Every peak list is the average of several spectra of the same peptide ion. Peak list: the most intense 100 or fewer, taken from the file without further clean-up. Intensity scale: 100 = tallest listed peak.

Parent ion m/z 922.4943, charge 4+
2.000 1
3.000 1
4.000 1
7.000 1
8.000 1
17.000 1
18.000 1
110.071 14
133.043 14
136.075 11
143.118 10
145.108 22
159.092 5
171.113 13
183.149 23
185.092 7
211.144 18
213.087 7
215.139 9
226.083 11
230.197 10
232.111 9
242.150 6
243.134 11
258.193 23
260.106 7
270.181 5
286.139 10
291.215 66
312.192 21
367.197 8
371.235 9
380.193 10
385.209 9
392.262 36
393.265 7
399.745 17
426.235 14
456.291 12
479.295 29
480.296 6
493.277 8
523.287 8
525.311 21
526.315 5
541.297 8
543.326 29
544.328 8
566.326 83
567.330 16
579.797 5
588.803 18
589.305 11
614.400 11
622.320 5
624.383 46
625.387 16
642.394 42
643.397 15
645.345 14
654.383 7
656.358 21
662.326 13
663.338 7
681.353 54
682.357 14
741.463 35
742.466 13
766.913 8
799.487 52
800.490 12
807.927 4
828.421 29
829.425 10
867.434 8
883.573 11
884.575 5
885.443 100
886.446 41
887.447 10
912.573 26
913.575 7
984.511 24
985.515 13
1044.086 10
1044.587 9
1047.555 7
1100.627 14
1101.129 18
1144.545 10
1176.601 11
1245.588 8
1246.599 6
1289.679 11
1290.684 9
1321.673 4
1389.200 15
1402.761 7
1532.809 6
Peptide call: [iTRAQ4plex]-IPTSVVGIPLTGSNNLIHELIETC[Carbamidomethyl]VGFDSSTK[iTRAQ4plex] 99%
Chemical formula: C157[13C]6H268N40[15N]2O52S; Theoretical neutral mass: 3685.9480 Da; Cleavages seen: 17 of 31; Order not fixed by the main ion series: P2-T3, G7-E19, I21-E22
Ions assigned: 110.071 imm(H), 133.043 imm(C(cam)), 143.118 internal-GI-CO, 145.108 cleaved tag, 171.113 internal-GI, 183.149 internal-IP-CO, 211.144 internal-IP, 215.139 internal-LT, 230.197 a1, 232.111 internal-C[Carbamidomethyl]V-CO, 243.134 internal-EL, 258.193 b1, 260.106 internal-C[Carbamidomethyl]V, 270.181 internal-VGI, 286.139 internal-PTS, 291.215 y1, 312.192 internal-PLT, 380.193 internal-IHE, 385.209 internal-PTSV, 392.262 y2, 393.265 y2 iso1, 456.291 b3, 479.295 y3, 480.296 y3 iso1, 493.277 internal-LIHE, 525.311 b4-H2O, 526.315 b4-H2O iso1, 541.297 internal-PTSVVG, 543.326 b4, 544.328 b4 iso1, 566.326 y4, 567.330 y4 iso1, 614.400 a5, 624.383 b5-H2O, 625.387 b5-H2O iso1, 642.394 b5, 643.397 b5 iso1, 663.338 y5-H2O, 681.353 y5, 682.357 y5 iso1, 741.463 b6, 742.466 b6 iso1, 828.421 y6, 829.425 y6 iso1, 867.434 y7-H2O, 885.443 y7, 886.446 y7 iso1, 887.447 y7 iso2, 984.511 y8, 985.515 y8 iso1, 1044.086 b19^2+, 1044.587 b19^2+ iso1, 1100.627 b20^2+, 1101.129 b20^2+ iso1, 1144.545 y9, 1245.588 y10, 1246.599 y10 iso1

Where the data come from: Origin (species): Plasmodium falciparum. Fragmentation was done with HCD.